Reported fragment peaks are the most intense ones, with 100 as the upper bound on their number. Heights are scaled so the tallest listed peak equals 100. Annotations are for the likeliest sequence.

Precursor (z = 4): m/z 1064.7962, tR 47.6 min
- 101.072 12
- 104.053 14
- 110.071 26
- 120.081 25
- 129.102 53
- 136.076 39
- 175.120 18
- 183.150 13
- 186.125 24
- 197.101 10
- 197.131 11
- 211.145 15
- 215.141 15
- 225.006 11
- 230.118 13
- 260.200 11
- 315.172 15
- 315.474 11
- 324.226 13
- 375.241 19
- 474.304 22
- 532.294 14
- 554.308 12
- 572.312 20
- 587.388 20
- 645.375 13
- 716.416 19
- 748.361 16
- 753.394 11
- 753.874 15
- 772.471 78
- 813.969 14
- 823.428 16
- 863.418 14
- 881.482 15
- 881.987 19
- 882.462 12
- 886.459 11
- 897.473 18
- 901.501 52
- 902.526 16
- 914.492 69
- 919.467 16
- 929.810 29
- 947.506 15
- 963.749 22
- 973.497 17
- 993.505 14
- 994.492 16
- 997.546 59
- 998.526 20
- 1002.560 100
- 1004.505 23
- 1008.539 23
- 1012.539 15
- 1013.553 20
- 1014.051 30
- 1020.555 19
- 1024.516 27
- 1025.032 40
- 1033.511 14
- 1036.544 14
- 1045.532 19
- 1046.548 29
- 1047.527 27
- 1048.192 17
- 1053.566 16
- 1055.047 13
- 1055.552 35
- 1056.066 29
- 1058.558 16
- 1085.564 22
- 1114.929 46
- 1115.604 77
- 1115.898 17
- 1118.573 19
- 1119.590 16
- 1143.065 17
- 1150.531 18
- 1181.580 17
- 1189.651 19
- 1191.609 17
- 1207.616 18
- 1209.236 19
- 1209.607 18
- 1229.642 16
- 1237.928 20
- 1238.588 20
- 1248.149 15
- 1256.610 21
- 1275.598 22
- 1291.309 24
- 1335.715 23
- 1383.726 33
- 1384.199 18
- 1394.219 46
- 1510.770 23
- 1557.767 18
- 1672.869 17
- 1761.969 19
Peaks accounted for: y(9)+ at 1002.560, y(7)+ at 772.471, b(9)+ at 914.492, y(8)+ at 901.501, y(25)++ at 1394.219, y(30)+++ at 1114.929, Y immonium at 136.076, y(25)+++ at 929.810, y(19)-NH3++ at 1046.548, H immonium at 110.071, b(2)+ at 186.125, y(12)+ at 1335.715, y(4)+ at 474.304, b(30)+++ at 1085.564, y(5)+ at 587.388, b(6)+ at 572.312, y(3)+ at 375.241, y(16)+ at 1761.969, y(16)++ iso1 at 881.987, y(1)+ at 175.120, y(28)-H2O++ at 1557.767, b(9)-NH3+ at 897.473, y(26)+++ at 973.497, b(22)++ at 1191.609, b(21)++ at 1143.065, b(23)++ at 1248.149, y(16)++ at 881.482, b(3)+ at 315.172, b(28)+++ at 993.505, M immonium at 104.053, b(11)-NH3++ at 554.308, Q immonium at 101.072
Possible peptides: {"GKEGTVTQIPILTMPDDDITHPIPDLTGYITEGQIVLSR and a sodium ion in place of a proton (+21.982 Da), position not fixed by the fragments": "tentative"}
Neutral mass: 4255.156 Da

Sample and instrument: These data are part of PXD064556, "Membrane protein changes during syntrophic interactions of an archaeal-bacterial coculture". The study's record names Nitratidesulfovibrio vulgaris str. Hildenborough and Methanococcus maripaludis S2. The sample: treatment: monoculture; material: whole cells; medium: CCMA medium, anaerobic, 37 °C; time: stationary phase. Enzymatic digestion was performed using trypsin. The instrument in this experiment was Orbitrap Exploris 480; ions were fragmented by HCD.